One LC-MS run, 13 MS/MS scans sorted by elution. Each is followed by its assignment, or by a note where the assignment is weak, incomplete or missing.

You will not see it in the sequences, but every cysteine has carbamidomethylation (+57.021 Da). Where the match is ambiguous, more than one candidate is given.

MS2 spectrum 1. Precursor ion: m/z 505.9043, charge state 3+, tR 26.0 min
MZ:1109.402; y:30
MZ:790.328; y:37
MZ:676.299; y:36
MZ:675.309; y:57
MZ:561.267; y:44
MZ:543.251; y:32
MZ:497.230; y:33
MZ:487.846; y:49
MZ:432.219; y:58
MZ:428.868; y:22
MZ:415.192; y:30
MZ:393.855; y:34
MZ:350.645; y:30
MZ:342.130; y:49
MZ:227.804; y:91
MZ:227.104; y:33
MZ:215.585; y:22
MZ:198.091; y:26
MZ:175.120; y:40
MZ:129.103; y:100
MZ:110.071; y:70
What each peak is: 129.103 is b2++, 175.120 is y1, 227.104 is internal-PE, 342.130 is internal-PED, 415.192 is y3-NH3, 432.219 is y3, 543.251 is y4-H2O, 561.267 is y4, 675.309 is y5, 790.328 is y6
Plausible peptides:
  KKPEDQDNEQER, probability 98%
Elemental formula: C60H98N20O26 | Mass error: -3.3 ppm

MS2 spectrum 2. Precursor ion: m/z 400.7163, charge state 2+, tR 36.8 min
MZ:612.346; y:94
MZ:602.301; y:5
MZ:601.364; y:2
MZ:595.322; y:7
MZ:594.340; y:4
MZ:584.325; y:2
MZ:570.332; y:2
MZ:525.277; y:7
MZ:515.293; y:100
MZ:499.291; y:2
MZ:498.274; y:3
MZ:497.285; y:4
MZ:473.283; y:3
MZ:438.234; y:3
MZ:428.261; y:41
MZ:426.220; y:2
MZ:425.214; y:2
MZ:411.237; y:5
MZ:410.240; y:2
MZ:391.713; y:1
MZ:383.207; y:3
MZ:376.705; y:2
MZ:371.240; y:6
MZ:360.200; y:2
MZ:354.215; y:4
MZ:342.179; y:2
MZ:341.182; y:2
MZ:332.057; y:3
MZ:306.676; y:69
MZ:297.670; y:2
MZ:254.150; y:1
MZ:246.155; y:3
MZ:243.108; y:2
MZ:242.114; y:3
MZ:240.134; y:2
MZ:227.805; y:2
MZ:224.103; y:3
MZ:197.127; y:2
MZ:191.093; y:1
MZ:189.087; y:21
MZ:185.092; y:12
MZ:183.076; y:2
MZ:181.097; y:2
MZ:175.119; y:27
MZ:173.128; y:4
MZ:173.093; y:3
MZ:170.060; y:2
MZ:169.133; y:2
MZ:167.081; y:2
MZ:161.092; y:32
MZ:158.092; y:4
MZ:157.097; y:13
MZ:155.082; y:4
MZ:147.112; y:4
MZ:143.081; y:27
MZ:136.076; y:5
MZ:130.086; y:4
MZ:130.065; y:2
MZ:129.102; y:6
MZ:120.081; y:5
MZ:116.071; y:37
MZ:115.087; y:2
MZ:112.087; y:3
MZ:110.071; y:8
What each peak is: 112.087 is R-NH3 immonium, 155.082 is internal-GP, 157.097 is internal-PS-CO, 158.092 is y1-NH3, 161.092 is a2, 167.081 is internal-PS-H2O, 169.133 is internal-PV-CO, 175.119 is y1, 185.092 is internal-PS, 189.087 is b2, 197.127 is internal-PV, 224.103 is internal-PSG-H2O, 242.114 is internal-PSG, 254.150 is internal-GPV, 297.670 is y6-H2O++, 306.676 is y6++, 341.182 is internal-SGPV, 354.215 is y3-NH3, 371.240 is y3, 391.713 is p-H2O++, 411.237 is y4-NH3, 428.261 is y4, 438.234 is internal-PSGPV, 497.285 is y5-H2O, 515.293 is y5, 594.340 is y6-H2O, 595.322 is y6-NH3, 612.346 is y6
Plausible peptides:
  STPSGPVR, probability 90%
Elemental formula: C33H57N11O12 | Mass error: -1.0 ppm

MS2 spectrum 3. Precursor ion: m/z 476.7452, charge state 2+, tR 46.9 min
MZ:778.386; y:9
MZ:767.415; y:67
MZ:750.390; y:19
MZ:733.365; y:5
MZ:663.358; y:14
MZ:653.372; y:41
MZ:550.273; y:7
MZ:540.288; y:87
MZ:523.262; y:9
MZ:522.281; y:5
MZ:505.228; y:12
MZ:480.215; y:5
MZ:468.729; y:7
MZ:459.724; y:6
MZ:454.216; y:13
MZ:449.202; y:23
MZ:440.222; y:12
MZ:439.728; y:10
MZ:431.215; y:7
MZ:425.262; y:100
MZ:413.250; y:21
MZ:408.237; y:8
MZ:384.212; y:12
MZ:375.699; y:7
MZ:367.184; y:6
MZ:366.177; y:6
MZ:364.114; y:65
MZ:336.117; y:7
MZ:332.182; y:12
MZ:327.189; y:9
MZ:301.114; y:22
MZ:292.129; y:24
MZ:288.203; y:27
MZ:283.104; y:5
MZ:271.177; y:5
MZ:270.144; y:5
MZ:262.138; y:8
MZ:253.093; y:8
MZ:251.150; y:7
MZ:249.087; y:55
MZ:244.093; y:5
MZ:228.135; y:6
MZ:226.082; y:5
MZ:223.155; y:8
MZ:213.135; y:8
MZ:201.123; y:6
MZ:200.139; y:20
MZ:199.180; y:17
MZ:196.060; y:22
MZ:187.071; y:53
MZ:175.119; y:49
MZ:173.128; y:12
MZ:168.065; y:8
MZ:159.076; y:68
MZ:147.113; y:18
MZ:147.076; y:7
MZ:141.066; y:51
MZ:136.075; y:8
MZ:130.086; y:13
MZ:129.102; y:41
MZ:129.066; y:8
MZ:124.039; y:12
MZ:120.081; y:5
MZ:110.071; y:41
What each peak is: no ion series assigned
Plausible peptides: unidentified

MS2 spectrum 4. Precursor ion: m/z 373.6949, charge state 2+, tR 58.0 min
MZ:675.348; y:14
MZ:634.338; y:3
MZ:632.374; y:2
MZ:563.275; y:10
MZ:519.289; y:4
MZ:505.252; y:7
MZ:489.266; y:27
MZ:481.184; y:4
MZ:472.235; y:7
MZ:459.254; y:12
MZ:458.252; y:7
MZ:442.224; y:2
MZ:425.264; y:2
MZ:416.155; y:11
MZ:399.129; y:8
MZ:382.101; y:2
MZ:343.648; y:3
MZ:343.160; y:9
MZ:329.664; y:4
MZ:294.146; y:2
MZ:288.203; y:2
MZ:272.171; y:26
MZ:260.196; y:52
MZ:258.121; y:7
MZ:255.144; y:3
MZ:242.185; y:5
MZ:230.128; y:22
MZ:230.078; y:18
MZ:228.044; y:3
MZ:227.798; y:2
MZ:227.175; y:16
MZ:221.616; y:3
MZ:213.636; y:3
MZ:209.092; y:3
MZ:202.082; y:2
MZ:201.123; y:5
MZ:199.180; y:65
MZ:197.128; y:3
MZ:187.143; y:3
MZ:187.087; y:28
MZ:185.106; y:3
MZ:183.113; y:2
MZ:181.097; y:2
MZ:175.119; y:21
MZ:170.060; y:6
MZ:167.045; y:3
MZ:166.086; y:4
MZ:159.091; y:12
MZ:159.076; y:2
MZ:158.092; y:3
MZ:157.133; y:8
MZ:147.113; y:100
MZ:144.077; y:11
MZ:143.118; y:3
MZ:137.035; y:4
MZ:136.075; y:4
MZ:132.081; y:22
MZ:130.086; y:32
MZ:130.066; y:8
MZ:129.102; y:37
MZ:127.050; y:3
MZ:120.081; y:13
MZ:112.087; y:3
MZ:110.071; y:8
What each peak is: no ion series assigned
Plausible peptides: unassigned

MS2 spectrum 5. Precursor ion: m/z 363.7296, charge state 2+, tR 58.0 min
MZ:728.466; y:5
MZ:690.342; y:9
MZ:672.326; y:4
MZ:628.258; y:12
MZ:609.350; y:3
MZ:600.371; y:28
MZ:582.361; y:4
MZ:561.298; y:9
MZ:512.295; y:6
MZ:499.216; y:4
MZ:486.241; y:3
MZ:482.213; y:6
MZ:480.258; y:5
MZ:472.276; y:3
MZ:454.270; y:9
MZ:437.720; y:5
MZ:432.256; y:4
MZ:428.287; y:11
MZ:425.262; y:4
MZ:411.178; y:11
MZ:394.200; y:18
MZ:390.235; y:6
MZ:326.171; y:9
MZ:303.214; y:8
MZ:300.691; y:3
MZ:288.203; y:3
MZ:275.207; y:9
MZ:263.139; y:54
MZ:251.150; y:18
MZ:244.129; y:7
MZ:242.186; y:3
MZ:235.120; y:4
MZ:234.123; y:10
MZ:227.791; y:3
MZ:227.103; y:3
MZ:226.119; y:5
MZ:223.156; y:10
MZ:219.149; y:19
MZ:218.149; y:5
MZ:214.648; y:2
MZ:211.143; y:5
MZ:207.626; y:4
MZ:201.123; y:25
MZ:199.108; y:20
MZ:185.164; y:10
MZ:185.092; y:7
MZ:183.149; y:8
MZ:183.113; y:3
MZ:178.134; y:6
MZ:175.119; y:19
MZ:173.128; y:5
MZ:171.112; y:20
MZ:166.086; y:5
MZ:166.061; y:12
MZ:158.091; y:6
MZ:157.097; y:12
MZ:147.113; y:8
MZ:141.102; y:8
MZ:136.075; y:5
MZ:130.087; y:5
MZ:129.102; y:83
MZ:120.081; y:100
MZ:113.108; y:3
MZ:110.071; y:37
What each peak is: no ion series assigned
Plausible peptides: no reliable match

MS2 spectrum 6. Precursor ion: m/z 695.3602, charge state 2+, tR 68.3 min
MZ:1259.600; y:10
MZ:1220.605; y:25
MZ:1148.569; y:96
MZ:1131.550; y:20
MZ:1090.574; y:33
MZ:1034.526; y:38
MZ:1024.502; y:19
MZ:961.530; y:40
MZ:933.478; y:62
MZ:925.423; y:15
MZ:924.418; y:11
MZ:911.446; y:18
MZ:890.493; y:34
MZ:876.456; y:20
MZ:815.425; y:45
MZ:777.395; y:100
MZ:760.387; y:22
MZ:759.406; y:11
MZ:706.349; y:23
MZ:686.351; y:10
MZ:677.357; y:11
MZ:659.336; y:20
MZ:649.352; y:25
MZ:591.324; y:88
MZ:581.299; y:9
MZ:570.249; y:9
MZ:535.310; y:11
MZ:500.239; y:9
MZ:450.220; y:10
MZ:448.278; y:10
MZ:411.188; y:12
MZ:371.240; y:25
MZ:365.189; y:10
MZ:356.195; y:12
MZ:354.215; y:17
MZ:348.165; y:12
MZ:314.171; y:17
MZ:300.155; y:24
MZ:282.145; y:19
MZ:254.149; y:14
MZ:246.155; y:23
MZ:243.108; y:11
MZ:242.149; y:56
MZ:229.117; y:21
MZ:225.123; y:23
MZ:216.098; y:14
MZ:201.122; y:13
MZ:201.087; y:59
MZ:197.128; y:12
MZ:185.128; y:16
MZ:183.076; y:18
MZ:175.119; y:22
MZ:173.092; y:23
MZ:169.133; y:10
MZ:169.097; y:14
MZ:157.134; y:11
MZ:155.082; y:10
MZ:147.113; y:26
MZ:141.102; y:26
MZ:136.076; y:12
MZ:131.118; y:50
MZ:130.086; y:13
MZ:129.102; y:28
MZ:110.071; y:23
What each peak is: 129.102 is y1-H2O, 130.086 is y1-NH3, 147.113 is y1, 173.092 is a2, 183.076 is b2-H2O, 201.087 is b2, 282.145 is b3-H2O, 300.155 is b3, 314.171 is internal-EAI, 411.188 is b4-H2O, 448.278 is y4, 500.239 is b5, 535.310 is y5, 649.352 is y6, 759.406 is y7-H2O, 760.387 is y7-NH3, 890.493 is y8, 925.423 is b9-NH3, 961.530 is y9, 1090.574 is y10
Plausible peptides:
  EAVEAIQNSTSIK, probability 90%
Elemental formula: C58H100N16O23 | Mass error: -6.4 ppm
Likely co-fragmented peptide: LQNTGVADGYPVR [z=2] - 175.119 is y1, 242.149 is b2, 356.195 is b3, 371.240 is y3, 591.324 is y5, 706.349 is y6, 876.456 is y8, 933.478 is y9, 1034.526 is y10, 1148.569 is y11

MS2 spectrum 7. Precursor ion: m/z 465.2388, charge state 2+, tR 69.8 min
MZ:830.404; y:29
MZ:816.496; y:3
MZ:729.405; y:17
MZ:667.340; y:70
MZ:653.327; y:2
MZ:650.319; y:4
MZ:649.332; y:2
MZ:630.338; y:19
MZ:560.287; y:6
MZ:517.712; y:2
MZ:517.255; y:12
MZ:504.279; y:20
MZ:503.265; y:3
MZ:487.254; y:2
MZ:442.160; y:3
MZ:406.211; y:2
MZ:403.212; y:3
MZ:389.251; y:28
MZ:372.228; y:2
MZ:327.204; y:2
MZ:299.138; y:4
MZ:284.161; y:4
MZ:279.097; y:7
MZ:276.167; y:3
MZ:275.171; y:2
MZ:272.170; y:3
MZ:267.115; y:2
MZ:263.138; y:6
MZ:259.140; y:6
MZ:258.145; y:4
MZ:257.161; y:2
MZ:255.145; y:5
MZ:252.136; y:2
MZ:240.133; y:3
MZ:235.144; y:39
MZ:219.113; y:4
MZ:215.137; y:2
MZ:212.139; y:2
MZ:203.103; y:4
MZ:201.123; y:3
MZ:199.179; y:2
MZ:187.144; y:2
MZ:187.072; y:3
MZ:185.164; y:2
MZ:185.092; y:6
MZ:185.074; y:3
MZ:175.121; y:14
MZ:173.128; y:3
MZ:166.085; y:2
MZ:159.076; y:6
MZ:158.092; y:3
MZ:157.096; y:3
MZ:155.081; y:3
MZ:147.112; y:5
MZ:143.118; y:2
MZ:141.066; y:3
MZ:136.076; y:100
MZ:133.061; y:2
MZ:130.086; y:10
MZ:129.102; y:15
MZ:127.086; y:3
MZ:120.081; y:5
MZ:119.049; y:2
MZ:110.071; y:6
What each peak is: 136.076 is Y immonium, 158.092 is y1-NH3, 175.121 is y1, 187.144 is internal-LT-CO, 215.137 is internal-LT, 235.144 is a2, 259.140 is y2-NH3, 263.138 is b2, 276.167 is y2, 279.097 is internal-YD, 372.228 is y3-NH3, 389.251 is y3, 442.160 is internal-YYD, 487.254 is y4-NH3, 504.279 is y4, 649.332 is y5-H2O, 650.319 is y5-NH3, 667.340 is y5, 830.404 is y6
Plausible peptides:
  VYYDLTR, probability 98%
Elemental formula: C43H64N10O13 | Mass error: -2.6 ppm

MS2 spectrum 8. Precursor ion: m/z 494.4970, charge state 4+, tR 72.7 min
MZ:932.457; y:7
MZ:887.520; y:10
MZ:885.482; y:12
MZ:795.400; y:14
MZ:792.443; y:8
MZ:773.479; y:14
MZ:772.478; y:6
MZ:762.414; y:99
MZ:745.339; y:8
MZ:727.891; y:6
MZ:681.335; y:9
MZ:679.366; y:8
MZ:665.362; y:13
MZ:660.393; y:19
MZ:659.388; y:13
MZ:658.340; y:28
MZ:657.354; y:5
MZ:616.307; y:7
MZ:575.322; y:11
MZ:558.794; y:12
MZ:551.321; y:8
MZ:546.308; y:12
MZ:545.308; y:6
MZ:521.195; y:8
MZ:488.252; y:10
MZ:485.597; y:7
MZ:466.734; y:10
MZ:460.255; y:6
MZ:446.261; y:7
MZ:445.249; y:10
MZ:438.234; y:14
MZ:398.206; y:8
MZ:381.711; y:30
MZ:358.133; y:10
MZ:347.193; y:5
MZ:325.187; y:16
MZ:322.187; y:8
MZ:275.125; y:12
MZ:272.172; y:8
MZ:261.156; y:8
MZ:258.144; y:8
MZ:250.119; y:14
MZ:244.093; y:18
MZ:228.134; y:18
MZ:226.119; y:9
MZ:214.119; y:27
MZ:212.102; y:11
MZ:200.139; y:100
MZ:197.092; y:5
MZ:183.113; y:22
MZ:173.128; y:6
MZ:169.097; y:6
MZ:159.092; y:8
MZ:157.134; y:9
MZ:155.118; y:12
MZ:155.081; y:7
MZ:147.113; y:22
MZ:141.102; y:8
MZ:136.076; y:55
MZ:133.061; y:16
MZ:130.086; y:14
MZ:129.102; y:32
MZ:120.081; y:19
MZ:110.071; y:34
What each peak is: no ion series assigned
Plausible peptides: unassigned

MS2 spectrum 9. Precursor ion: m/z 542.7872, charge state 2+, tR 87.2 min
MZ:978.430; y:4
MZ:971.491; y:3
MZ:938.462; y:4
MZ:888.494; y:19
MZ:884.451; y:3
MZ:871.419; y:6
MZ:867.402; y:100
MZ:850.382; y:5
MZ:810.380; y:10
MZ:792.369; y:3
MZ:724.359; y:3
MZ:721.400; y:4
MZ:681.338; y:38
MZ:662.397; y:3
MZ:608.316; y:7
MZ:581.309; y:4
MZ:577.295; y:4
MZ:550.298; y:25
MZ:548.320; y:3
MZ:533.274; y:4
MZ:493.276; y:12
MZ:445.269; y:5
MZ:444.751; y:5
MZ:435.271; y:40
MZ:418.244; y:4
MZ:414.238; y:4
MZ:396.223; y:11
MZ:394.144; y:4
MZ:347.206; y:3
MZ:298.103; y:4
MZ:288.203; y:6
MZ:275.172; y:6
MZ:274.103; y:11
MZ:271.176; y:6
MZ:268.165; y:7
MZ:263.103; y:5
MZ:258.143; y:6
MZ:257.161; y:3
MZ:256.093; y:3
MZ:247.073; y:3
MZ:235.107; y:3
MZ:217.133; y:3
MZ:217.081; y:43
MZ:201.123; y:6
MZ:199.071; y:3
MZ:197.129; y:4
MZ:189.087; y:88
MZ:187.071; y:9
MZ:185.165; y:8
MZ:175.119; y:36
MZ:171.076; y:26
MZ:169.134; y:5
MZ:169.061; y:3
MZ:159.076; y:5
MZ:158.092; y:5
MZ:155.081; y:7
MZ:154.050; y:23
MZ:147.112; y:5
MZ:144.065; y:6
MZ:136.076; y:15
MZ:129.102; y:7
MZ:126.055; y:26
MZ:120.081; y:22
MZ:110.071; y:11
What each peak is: 120.081 is F immonium, 136.076 is Y immonium, 158.092 is y1-NH3, 175.119 is y1, 201.123 is b2, 608.316 is y5, 721.400 is y6, 884.451 is y7, 971.491 is y8
Plausible peptides:
  ISYLFSQAR, probability 35%
  none of these, probability 65%
Likely co-fragmented peptide: SEGEMDFLR [z=2] - 217.081 is b2, 274.103 is b3, 288.203 is y2, 435.271 is y3, 550.298 is y4, 681.338 is y5, 810.380 is y6, 867.402 is y7

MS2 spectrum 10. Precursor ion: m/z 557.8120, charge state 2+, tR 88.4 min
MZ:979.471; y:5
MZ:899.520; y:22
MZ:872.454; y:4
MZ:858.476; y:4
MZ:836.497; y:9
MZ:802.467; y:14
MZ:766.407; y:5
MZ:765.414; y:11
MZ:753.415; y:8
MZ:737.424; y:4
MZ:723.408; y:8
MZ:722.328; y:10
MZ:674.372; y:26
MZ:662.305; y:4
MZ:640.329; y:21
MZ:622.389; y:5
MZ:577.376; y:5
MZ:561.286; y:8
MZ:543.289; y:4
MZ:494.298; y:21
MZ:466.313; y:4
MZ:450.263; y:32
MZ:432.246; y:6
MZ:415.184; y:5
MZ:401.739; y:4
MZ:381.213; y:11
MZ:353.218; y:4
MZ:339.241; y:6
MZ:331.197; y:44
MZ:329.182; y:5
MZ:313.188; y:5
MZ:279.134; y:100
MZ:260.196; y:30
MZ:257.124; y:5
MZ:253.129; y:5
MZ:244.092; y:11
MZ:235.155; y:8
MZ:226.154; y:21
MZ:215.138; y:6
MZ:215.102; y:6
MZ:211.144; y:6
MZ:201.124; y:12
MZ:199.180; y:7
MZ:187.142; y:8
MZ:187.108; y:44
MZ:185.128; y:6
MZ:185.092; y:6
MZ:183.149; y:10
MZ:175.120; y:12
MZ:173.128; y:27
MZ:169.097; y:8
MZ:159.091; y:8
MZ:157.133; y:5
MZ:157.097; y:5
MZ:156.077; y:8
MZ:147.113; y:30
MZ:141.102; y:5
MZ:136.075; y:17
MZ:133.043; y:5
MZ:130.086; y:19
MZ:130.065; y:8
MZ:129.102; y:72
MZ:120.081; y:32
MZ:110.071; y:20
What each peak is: no ion series assigned
Plausible peptides: not identified

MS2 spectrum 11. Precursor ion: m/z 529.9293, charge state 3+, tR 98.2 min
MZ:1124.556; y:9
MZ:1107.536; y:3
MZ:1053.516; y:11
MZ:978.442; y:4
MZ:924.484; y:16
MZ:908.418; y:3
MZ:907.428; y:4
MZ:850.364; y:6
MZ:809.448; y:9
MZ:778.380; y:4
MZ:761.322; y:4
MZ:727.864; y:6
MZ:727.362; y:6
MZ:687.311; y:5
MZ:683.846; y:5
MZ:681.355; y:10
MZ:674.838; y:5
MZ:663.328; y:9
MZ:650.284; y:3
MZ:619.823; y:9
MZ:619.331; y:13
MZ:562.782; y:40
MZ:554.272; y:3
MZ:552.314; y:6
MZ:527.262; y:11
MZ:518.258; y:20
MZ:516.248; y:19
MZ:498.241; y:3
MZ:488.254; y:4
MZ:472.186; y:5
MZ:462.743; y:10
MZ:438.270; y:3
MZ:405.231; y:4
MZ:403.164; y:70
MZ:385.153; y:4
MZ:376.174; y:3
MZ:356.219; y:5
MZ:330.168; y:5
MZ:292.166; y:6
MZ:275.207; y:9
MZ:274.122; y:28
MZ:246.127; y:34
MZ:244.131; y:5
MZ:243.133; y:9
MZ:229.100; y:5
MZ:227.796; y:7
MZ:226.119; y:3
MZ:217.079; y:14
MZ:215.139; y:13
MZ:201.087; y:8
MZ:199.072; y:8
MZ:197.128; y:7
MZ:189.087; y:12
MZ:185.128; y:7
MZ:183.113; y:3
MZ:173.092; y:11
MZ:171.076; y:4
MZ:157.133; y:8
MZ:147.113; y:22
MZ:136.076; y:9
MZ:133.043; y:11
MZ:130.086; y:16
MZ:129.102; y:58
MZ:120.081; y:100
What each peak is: no ion series assigned
Plausible peptides: no confident match
A peptide near this m/z would explain some peaks: CLELFSELAEDKENYKK [z=4] - 147.113 is y1, 274.122 is b2, 275.207 is y2, 403.164 is b3, 438.270 is y3, 516.248 is b4, 552.314 is y4, 681.355 is y5, 809.448 is y6, 924.484 is y7, 1053.516 is y8, 1124.556 is y9

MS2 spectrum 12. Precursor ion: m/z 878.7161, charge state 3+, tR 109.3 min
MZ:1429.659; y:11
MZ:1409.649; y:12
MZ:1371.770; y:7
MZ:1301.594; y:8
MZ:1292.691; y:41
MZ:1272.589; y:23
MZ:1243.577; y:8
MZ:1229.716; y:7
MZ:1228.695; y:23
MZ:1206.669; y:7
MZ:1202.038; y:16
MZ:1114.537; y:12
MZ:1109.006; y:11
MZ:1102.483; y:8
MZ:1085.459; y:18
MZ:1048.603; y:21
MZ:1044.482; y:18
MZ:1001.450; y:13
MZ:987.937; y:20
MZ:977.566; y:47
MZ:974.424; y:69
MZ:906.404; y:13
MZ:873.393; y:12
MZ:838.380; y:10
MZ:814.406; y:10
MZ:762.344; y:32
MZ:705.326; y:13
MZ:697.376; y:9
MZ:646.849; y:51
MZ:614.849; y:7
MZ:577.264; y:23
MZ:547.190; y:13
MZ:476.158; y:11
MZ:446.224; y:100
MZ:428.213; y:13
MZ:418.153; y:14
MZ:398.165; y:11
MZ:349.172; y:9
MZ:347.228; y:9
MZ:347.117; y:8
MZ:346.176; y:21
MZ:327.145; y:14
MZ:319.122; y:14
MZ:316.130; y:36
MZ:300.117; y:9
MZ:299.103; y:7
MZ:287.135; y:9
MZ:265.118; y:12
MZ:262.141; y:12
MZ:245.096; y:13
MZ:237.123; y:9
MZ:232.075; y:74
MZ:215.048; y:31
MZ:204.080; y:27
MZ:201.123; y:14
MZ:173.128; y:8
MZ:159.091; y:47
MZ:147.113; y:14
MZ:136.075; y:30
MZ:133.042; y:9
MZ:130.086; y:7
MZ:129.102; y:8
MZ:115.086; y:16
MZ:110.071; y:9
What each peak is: no ion series assigned
Plausible peptides: no reliable match

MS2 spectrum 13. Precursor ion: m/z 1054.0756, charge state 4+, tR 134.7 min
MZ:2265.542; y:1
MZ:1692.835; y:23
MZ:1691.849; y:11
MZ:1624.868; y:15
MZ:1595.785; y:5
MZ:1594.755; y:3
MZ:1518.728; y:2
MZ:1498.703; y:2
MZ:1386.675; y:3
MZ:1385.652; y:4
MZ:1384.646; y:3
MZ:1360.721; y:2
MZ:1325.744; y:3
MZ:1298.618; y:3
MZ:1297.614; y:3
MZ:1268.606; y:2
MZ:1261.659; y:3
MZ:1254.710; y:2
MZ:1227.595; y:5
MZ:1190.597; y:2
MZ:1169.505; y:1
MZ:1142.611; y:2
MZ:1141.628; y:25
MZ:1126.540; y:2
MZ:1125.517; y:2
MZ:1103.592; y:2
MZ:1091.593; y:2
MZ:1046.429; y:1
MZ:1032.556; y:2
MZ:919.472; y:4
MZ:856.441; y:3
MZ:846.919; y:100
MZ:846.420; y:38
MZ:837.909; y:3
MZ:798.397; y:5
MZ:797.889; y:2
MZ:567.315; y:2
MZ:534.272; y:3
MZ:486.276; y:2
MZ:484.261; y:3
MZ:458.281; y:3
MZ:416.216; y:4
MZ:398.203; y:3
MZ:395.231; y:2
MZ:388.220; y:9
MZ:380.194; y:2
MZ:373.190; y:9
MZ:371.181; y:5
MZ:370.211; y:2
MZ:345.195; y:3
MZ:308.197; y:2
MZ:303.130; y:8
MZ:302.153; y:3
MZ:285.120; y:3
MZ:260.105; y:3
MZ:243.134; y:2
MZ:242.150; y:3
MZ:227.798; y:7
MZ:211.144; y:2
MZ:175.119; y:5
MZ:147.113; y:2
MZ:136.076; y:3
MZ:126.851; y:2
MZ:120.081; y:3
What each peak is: no ion series assigned
Plausible peptides: no peptide assigned

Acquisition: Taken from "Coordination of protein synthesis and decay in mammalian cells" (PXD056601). The sample comes from Mus musculus. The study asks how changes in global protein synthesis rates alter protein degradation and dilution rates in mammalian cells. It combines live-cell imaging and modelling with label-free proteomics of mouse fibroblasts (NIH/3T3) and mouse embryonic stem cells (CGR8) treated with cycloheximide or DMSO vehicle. FASP digestion (TCEP reduction, iodoacetamide alkylation, trypsin/LysC), C18 StageTip desalting; nanoLC on 50 cm C18 column, 150 min gradient, Orbitrap Exploris 480, data-dependent HCD acquisition, label-free quantification. The sample was digested using trypsin. Instrument and fragmentation method: Orbitrap Exploris 480, HCD.